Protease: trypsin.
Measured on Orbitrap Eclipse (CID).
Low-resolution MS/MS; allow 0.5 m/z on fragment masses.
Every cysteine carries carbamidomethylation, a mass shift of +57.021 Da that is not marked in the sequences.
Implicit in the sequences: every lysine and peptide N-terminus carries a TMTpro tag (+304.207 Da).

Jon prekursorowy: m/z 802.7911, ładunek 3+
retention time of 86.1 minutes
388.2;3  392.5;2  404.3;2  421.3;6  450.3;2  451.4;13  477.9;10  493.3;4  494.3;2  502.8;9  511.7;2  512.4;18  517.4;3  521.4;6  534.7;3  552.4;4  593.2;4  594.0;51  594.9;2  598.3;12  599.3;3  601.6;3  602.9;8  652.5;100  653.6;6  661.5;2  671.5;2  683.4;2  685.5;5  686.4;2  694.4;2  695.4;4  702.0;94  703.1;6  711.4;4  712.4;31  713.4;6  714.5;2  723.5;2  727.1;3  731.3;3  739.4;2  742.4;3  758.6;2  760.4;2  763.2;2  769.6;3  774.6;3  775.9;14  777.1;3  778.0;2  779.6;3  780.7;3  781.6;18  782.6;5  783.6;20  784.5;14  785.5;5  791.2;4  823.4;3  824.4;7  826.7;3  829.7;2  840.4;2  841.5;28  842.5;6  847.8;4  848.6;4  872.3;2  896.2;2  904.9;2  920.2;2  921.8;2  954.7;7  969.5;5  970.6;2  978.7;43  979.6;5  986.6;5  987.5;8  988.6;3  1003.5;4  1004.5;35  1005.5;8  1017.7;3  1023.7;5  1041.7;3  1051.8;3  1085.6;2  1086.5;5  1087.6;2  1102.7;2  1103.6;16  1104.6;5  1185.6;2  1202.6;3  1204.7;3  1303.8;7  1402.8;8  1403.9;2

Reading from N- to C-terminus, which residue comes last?
Lysine, symbol K.

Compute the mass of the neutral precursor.
The neutral mass is 2405.351 Da, from (m/z − 1.00728) × 3.

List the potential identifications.
VLPAVGISYVVYENM[+15.9949]K, 99%

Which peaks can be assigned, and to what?
mz,ion
404.3,b1
451.4,y1
477.9,b7^2+
502.8,y5^2+
512.4,b8-18^2+
517.4,b2
594.0,b9-18^2+
598.3,y2
599.3,y2 isotope
602.9,b9^2+
652.5,b10^2+
683.4,y8^2+
685.5,b4
686.4,b4 isotope
694.4,y3-18
695.4,y3-17
702.0,b11^2+
712.4,y3
713.4,y3 isotope
783.6,y10^2+ or b12^2+
841.5,y4
842.5,y4 isotope
954.7,b7
978.7,b15^2+
987.5,y5-17
988.6,y5-17 isotope
1004.5,y5
1005.5,y5 isotope
1023.7,b8-18
1041.7,b8
1085.6,y6-18
1086.5,y6-17
1087.6,y6-17 isotope
1103.6,y6
1104.6,y6 isotope
1202.6,y7
1204.7,b9
1303.8,b10
1402.8,b11
1403.9,b11 isotope